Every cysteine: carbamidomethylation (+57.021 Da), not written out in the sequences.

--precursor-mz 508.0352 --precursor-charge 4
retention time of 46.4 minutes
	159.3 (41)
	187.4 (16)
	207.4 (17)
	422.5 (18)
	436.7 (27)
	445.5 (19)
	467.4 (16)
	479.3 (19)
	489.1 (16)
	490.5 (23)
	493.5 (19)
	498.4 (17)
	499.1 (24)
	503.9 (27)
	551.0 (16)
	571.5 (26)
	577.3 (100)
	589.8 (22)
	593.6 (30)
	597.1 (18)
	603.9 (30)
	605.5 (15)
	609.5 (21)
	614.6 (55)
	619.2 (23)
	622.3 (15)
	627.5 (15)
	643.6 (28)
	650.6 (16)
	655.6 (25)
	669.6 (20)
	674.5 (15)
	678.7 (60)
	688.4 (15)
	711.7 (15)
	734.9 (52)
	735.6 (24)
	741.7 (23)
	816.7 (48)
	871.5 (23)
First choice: SVNPYLQGQRLDNVVAKK
Probability correct: 0.90
Modifications: none; Calculated mass: 2028.1116 Da; Error: +0.0 ppm; Matched intensity: 43%; Bond coverage: 6 of 17
Annotation:
159.3  a2
445.5  y4
490.5  y13 3+
503.9  precursor-H2O 4+
577.3  y15 3+
605.5  y11-H2O 2+
614.6  y11 2+
674.5  b6
678.7  y12 2+
734.9  y13 2+
816.7  y14 2+

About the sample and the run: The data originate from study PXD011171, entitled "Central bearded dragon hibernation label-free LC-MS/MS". Taxon: Pogona vitticeps. Digestion protease: trypsin. MS/MS acquired on Orbitrap Fusion Lumos. Fragments were measured at unit resolution, so match them within 0.5 m/z.